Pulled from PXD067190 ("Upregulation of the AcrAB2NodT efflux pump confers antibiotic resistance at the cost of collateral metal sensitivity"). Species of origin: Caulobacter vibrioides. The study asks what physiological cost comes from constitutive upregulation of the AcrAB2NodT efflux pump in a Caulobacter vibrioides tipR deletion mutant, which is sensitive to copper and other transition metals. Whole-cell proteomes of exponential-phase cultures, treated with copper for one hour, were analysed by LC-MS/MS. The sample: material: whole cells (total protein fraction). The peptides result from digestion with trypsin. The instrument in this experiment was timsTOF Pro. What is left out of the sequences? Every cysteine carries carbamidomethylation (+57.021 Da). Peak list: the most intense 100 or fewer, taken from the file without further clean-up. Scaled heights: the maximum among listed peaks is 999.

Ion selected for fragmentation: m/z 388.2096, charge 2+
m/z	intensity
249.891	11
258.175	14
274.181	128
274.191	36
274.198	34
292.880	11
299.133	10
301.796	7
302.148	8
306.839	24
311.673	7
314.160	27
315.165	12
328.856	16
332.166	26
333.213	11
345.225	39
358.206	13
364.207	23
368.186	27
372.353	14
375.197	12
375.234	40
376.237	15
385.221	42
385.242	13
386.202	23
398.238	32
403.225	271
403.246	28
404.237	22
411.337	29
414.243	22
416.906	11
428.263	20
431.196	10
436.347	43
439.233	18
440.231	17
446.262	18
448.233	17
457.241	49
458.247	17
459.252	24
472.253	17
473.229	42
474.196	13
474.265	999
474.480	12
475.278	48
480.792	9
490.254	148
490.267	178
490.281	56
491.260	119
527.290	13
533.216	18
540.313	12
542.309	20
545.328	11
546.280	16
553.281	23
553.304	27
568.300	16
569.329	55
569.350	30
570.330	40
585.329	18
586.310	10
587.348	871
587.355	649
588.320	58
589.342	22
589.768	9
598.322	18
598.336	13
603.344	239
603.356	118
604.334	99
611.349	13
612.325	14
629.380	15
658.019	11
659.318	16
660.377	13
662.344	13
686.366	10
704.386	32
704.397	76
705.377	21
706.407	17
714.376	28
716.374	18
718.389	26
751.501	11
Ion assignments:
- 302.148: b3
- 385.221: y3-H2O
- 386.202: y3-NH3
- 403.225: y3
- 457.241: y4-NH3
- 458.247: y4-NH3 M+1
- 474.265: y4
- 587.348: y5
- 718.389: y6
Possible peptides:
1) GMIAEVR (confident)
Modifications: none | Formula: C32H58N10O10S | Share of listed intensity explained: 41% | Cleavages seen: 4 of 6 | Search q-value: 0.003 | Precursor neutral mass: 774.405 Da | Residues the ladder does not order: E5-R7